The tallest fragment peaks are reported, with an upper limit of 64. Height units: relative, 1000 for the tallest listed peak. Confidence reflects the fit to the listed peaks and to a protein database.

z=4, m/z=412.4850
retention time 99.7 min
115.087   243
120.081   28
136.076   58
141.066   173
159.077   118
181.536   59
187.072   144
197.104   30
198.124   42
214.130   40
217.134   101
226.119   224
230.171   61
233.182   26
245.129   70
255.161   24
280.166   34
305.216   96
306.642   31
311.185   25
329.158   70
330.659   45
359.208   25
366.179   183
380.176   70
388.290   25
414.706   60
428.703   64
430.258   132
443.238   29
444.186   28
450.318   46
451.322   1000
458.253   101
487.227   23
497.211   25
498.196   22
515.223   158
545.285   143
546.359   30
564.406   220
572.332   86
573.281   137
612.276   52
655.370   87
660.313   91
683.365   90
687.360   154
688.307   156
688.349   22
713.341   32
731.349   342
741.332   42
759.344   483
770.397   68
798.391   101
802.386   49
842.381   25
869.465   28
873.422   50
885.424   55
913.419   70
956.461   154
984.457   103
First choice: ADDGRPFPQVIK(+304.21)
Assignment confidence: very strong, 99%
Could also be: none
PTMs: a TMTpro tag on K12; Elemental formula: C68[13C]7H120N18[15N]2O21; Calculated mass: 1645.9112 Da; Precursor mass error: -0.2 ppm; Explained intensity: 51%; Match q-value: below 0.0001; Measured neutral mass: 1645.911 Da; Stretches of unproven order: A1-D2, D3-R5
Peak identities: 120.081 imm F; 159.077 a2; 187.072 b2; 305.216 whole tag; 306.642 b6^2; 311.185 internal-GRP; 329.158 internal-DGR; 380.176 b7^2; 428.703 b8^2; 444.186 internal-DDGR; 451.322 y1; 458.253 internal-GRPF; 487.227 a5; 497.211 b5-H2O; 498.196 b5-NH3; 515.223 b5; 564.406 y2; 612.276 b6; 731.349 a7; 741.332 b7-H2O; 759.344 b7; 956.461 a9; 984.457 b9

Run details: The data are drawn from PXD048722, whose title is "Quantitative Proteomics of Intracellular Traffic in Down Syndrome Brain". Taxon: Mus musculus. The study asks whether chronic fluoxetine treatment in young adulthood changes the synaptic proteome of the cerebral cortex in the Ts65Dn Down syndrome mouse model compared with euploid littermates. Male trisomic and euploid mice received fluoxetine or water from 28 to 88 days of age (4 per group), and synaptic fractions were compared by multiplexed quantitative proteomics. Experimental condition: strain: Ts65Dn x B6C3F1 offspring; material: cerebral cortex synaptic fraction; extract: Triton-insoluble synaptic fraction. The protease used was trypsin. Acquisition was done on Orbitrap Fusion.